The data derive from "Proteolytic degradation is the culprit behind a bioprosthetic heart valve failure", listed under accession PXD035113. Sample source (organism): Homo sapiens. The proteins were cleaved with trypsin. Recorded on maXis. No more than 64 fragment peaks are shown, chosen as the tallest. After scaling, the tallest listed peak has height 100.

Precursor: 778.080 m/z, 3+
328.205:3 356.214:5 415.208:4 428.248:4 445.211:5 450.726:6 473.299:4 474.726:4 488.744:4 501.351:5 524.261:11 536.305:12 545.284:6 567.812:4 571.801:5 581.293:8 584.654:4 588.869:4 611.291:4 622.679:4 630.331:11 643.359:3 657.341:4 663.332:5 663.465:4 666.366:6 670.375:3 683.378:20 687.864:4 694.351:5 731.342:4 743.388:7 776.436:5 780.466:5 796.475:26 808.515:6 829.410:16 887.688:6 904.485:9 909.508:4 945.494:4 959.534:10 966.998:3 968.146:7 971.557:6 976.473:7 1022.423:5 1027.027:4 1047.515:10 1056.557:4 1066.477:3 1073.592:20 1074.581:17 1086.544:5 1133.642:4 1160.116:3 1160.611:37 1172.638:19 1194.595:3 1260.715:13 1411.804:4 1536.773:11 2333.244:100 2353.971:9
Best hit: ELDRDTVFALVNYIFFK(+57.02)GK (less likely, 35%)
Neutral mass: 2331.218 Da
Peak identities: 415.208 -> b7^2, 488.744 -> b8^2, 524.261 -> b9^2, 571.801 -> b10-H2O^2, 630.331 -> b11^2, 643.359 -> y10^2, 666.366 -> y5-NH3, 670.375 -> y11-NH3^2, 683.378 -> y5, 796.475 -> y6, 829.410 -> b7, 959.534 -> y7, 976.473 -> b8, 1047.515 -> b9, 1056.557 -> y8-NH3, 1073.592 -> y8, 1160.611 -> b10, 1172.638 -> y9, 1536.773 -> b13